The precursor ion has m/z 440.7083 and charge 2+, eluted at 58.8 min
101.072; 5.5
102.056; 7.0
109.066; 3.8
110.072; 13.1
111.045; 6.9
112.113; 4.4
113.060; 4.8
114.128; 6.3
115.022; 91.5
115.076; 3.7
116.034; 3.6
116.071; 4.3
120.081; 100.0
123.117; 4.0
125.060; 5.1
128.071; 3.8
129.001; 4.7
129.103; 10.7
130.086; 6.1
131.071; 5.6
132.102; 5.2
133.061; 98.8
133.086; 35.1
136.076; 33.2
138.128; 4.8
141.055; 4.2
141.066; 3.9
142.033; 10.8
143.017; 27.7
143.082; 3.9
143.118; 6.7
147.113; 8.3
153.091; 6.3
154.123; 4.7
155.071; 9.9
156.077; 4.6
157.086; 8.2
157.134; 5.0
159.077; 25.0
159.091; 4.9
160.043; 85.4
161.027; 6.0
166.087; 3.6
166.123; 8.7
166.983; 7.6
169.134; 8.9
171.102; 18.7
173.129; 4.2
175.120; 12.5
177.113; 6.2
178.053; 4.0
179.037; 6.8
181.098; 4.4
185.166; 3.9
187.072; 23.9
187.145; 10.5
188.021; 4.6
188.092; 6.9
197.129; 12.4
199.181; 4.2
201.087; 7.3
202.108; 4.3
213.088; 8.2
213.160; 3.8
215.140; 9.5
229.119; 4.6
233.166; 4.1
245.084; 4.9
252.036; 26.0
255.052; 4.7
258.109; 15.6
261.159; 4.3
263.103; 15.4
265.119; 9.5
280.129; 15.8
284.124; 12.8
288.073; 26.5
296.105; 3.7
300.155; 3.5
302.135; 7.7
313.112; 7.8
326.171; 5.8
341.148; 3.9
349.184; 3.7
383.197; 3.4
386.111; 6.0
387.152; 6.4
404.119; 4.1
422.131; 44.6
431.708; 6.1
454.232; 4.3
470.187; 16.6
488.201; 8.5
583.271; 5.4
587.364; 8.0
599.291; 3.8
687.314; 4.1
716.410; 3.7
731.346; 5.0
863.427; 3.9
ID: DAAETLFN, firm, 98%
Mods: none
Theoretical neutral mass: 879.3974 Da
Precursor mass error: +5.3 ppm
Matched intensity: 30%
Bond coverage: 6 of 7
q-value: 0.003
Peptide ends: one end was not made by the enzyme
Order not shown by the fragments: D1-A2
Labelled peaks: immonium E (102.056) | y1-NH3 (116.034) | immonium F (120.081) | y1 (133.061) | a2 (159.077) | b2 (187.072) | b3 (258.109) | y2-NH3 (263.103) | y2 (280.129) | int(AET-H2O) (284.124) | int(AET) (302.135) | b4 (387.152) | b5-H2O (470.187) | b5 (488.201) | b6-H2O (583.271)

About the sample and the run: Peptides were generated by digestion with trypsin. Setup: Q Exactive, HCD.